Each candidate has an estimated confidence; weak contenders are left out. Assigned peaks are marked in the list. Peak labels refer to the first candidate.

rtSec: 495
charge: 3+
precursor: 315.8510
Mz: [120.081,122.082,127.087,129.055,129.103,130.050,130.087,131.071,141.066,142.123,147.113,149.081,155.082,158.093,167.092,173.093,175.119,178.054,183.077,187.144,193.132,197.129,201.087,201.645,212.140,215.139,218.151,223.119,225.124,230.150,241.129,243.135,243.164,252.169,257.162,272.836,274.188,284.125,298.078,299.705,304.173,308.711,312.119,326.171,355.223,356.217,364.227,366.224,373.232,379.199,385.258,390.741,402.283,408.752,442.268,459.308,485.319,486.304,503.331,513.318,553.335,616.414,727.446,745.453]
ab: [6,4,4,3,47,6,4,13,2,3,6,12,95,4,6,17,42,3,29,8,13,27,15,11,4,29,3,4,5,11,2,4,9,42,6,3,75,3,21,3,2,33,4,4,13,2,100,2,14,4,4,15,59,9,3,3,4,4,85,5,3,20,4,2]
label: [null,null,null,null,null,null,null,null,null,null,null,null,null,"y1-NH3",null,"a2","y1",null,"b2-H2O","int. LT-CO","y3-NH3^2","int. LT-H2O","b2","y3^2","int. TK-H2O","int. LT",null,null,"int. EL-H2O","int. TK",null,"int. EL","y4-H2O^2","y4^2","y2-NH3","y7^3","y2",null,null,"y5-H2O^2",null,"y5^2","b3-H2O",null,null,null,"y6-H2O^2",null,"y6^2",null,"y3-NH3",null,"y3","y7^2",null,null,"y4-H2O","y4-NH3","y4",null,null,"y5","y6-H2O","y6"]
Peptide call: EAELTKVR
Chance of being right: 0.99
Mods: none | Elemental formula: C40H72N12O14 | Precursor mass error: +2.2 ppm | Intensity explained: 70% | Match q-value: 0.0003 | From protein: Myosin-9 (Myh9, Q8VDD5) | Organism: Mus musculus | Observed mass: 944.531 Da | Order taken from the database: none

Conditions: The sample analysed here came from Mus musculus. The study asks how the NMD endonuclease SMG6 acts in male germ cells and whether it links to the chromatoid body and the piRNA pathway. Testis lysates from adult mice were immunoprecipitated with anti-SMG6, anti-SMG7 or rabbit IgG control, and the bound proteins were identified by mass spectrometry. Conditions of this sample: material: testis lysate; treatment: immunoprecipitation with anti-SMG7. The protease used was trypsin. Precursors were fragmented using HCD; instrument: LTQ Orbitrap Elite.